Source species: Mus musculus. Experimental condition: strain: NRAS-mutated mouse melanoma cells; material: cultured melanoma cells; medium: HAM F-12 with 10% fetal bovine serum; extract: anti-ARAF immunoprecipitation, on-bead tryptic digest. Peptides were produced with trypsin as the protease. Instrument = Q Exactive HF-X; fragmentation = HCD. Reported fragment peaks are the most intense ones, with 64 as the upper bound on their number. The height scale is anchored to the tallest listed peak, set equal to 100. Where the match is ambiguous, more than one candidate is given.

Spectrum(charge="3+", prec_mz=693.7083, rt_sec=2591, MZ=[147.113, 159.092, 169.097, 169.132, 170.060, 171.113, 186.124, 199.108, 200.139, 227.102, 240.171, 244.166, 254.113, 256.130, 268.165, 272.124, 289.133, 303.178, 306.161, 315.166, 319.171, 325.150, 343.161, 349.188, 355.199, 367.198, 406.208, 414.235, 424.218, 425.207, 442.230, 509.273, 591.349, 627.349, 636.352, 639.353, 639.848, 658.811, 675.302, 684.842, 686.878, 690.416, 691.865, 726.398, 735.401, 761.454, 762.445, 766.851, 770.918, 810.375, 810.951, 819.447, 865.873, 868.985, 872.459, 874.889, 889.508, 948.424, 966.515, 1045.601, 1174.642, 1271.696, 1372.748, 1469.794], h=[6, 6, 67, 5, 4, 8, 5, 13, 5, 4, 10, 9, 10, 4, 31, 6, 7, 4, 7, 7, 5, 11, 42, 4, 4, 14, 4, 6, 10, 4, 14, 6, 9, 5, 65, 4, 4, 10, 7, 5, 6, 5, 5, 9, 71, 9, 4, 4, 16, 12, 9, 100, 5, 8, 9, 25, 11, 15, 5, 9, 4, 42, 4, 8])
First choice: SSPAVPAPTPEGVQAVNTTKK
Estimated confidence: very high
Other contenders: none found
Modifications: none | Elemental formula: C90H151N25O31 | Precursor error: +1.1 ppm | Taxon: Mus musculus | Precursor neutral mass: 2078.103 Da | Peptide ends: one end was not made by the enzyme | Order not fixed by the main ion series: S1-P3, G12-V13, N17-K20
Fragment assignments: 147.113 is y1+ | 169.097 is int(PA) | 171.113 is int(AV) | 199.108 is int(PT) | 227.102 is int(PE) | 254.113 is b3-H2O+ | 256.130 is int(SPA) | 268.165 is int(PAV) | 272.124 is b3+ | 315.166 is a4+ | 325.150 is b4-H2O+ | 343.161 is b4+ | 355.199 is int(SPAV) | 367.198 is int(PAPT) | 414.235 is a5+ | 424.218 is b5-H2O+ | 442.230 is b5+ | 591.349 is y5+ | 627.349 is y12-H2O++ | 636.352 is y12++ | 686.878 is y13++ | 690.416 is y6+ | 726.398 is y14-H2O++ | 735.401 is y14++ | 761.454 is y7+ | 770.918 is y15++ | 819.447 is y16++ | 868.985 is y17++ | 889.508 is y8+ | 1045.601 is y10+ | 1174.642 is y11+ | 1271.696 is y12+ | 1372.748 is y13+ | 1469.794 is y14+